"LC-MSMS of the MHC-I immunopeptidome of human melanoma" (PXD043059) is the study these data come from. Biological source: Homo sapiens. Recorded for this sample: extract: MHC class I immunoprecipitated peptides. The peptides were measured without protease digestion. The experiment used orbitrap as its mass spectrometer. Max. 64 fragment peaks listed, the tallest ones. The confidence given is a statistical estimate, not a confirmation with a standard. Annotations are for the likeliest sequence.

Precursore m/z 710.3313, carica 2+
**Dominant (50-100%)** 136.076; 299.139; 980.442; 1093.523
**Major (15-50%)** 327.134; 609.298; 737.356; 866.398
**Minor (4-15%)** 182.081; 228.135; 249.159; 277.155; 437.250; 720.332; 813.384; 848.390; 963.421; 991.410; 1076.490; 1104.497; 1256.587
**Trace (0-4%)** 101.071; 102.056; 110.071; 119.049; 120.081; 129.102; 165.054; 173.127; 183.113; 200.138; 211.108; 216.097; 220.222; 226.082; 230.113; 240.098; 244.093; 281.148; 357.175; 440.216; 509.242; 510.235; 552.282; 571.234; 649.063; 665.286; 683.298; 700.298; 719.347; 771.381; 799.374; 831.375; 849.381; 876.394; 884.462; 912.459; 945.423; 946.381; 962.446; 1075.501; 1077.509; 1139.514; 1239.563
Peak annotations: 182.081 (y1 +Y), 281.148 (y2 +V), 437.250 (y3 +R), 552.282 (y4 +D), 609.298 (y5 +G), 737.356 (y6 +Q), 866.398 (y7 +E), 980.442 (y8 +N), 1093.523 (y9 +L), 1256.587 (y10 +Y), 327.134 (b2 +YY), 440.216 (b3 +L), 683.298 (b5 +NE), 1139.514 (b9), 719.347 (y6-H2O), 720.332 (y6-NH3), 848.390 (y7-H2O), 963.421 (y8-NH3), 1076.490 (y9-NH3), 1239.563 (y10-NH3), 665.286 (b5-H2O), 299.139 (a2), 200.138 (int(LN-CO)), 216.097 (int(NE-CO)), 226.082 (int(NE-H2O)), 228.135 (int(LN)), 244.093 (int(NE)), 249.159 (int(YL-CO)), 277.155 (int(YL)), 357.175 (int(LNE)), 101.071 (Imm-Q), 102.056 (Imm-E), 136.076 (Imm-Y)
Best hit: YYLNEQGDRVY
Match confidence: 0.99
Modified residues: none | Cleavages seen: 10 of 10 | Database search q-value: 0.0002 | Neutral mass: 1418.648 Da | Residues the ladder does not order: none